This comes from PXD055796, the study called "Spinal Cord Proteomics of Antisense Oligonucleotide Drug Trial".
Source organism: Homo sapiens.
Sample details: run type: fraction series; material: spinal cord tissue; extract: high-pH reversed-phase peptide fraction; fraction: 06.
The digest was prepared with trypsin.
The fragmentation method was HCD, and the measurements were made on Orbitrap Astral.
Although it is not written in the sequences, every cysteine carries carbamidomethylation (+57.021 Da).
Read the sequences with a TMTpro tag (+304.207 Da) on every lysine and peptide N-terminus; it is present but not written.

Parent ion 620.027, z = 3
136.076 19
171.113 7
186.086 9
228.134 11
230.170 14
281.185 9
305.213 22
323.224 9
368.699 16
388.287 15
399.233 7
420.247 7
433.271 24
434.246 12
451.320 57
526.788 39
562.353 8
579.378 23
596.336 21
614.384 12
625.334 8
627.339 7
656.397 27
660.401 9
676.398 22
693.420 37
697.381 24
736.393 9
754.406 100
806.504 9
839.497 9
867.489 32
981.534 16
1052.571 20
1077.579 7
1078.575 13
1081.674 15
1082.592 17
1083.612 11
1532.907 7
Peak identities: 451.32 (y(1)), 579.38 (y(2)), 693.42 (y(3)), 806.50 (y(4)), 433.27 (b(1)), 596.34 (b(2)), 697.38 (b(3)), 754.41 (b(4)), 867.49 (b(5)), 981.53 (b(6)), 1052.57 (b(7)), 562.35 (y(2)-NH3), 676.40 (y(3)-NH3), 736.39 (b(4)-H2O), 839.50 (a(5)), 171.11 (internal GI), 186.09 (internal NA), 228.13 (internal IN), 136.08 (Y immonium), 305.21 (intact tag)
Proposed peptide: QYTGINAINQK [99%]
Modified residues: only the fixed ones; Molecular formula: C70[13C]14H138N18[15N]4O24; Calculated monoisotopic mass: 1857.0605 Da; Intensity explained: 65%; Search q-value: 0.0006; Precursor neutral mass: 1857.059 Da